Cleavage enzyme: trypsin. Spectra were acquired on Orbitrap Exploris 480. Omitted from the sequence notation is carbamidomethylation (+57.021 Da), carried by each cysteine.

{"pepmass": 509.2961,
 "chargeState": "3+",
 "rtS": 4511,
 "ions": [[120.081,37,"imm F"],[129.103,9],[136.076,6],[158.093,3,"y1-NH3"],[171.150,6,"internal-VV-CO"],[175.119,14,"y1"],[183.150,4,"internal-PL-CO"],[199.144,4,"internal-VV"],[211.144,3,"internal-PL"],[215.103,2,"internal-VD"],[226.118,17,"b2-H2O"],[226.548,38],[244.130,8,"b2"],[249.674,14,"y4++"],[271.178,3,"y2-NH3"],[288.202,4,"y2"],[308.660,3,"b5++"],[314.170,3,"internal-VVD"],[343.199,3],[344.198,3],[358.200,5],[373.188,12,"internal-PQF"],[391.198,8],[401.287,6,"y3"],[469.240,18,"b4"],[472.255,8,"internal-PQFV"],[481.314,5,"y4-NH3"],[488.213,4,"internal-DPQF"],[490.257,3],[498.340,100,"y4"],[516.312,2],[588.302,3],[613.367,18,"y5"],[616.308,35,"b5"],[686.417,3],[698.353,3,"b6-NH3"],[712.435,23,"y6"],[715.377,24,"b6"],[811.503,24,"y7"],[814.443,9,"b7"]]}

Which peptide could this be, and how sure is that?
KDPQFVVVDPLLR
P(correct): 99%

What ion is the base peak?
m/z 498.340, ion y4, the last 4 residues (PLLR), charge 1+.

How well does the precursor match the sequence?
The m/z should be 509.2961 in theory, so the error is 0.0 ppm.

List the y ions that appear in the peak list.
y1, y2, y3, y4, y5, y6 and y7.

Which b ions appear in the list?
b2, b4, b5, b6 and b7.